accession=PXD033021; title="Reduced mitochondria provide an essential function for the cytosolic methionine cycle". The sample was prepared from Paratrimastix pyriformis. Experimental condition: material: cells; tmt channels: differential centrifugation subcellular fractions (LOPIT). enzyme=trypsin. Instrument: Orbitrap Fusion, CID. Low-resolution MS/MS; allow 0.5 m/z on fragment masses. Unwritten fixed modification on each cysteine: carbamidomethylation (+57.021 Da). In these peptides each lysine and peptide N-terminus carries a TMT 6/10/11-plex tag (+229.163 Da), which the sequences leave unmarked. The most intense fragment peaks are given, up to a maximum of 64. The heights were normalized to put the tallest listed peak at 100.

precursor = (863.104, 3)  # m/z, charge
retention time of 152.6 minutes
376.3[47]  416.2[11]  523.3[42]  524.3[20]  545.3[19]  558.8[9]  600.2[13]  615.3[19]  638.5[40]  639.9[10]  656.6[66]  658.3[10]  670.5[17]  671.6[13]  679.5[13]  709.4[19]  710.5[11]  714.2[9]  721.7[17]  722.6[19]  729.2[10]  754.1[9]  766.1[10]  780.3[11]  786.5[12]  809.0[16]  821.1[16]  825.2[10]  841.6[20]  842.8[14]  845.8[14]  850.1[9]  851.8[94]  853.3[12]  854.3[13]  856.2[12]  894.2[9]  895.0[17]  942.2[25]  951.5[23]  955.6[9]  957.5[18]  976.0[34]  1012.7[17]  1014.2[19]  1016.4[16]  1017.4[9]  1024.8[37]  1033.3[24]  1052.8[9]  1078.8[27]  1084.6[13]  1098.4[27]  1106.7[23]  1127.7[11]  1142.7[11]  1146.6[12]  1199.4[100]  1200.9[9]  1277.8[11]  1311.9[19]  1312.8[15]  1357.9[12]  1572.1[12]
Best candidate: AAVEQINEQVMECFADFK (very high)
Modifications: only the fixed ones
Formula: C108[13C]8H181N25[15N]2O35S2
Matched intensity: 32%
Bond coverage: 9 of 17
Stretches of unproven order: A1-I6, Q9-V10, M11-E12, C13-F14
Ion assignments:
376.3[47] [y1]  416.2[11] [unknown]  523.3[42] [y2]  524.3[20] [unknown]  545.3[19] [unknown]  558.8[9] [unknown]  600.2[13] [unknown]  615.3[19] [unknown]  638.5[40] [y3]  639.9[10] [unknown]  656.6[66] [b10²⁺]  658.3[10] [unknown]  670.5[17] [unknown]  671.6[13] [unknown]  679.5[13] [unknown]  709.4[19] [y4]  710.5[11] [unknown]  714.2[9] [unknown]  721.7[17] [unknown]  722.6[19] [unknown]  729.2[10] [unknown]  754.1[9] [unknown]  766.1[10] [unknown]  780.3[11] [unknown]  786.5[12] [b12²⁺]  809.0[16] [unknown]  821.1[16] [unknown]  825.2[10] [unknown]  841.6[20] [b6]  842.8[14] [unknown]  845.8[14] [unknown]  850.1[9] [unknown]  851.8[94] [unknown]  853.3[12] [unknown]  854.3[13] [unknown]  856.2[12] [unknown]  894.2[9] [unknown]  895.0[17] [unknown]  942.2[25] [unknown]  951.5[23] [unknown]  955.6[9] [b7]  957.5[18] [unknown]  976.0[34] [b15²⁺]  1012.7[17] [unknown]  1014.2[19] [unknown]  1016.4[16] [y6]  1017.4[9] [y6 isotope]  1024.8[37] [unknown]  1033.3[24] [b16²⁺]  1052.8[9] [unknown]  1078.8[27] [unknown]  1084.6[13] [b8]  1098.4[27] [unknown]  1106.7[23] [b17²⁺]  1127.7[11] [unknown]  1142.7[11] [unknown]  1146.6[12] [unknown]  1199.4[100] [unknown]  1200.9[9] [unknown]  1277.8[11] [unknown]  1311.9[19] [b10]  1312.8[15] [b10 isotope]  1357.9[12] [unknown]  1572.1[12] [unknown]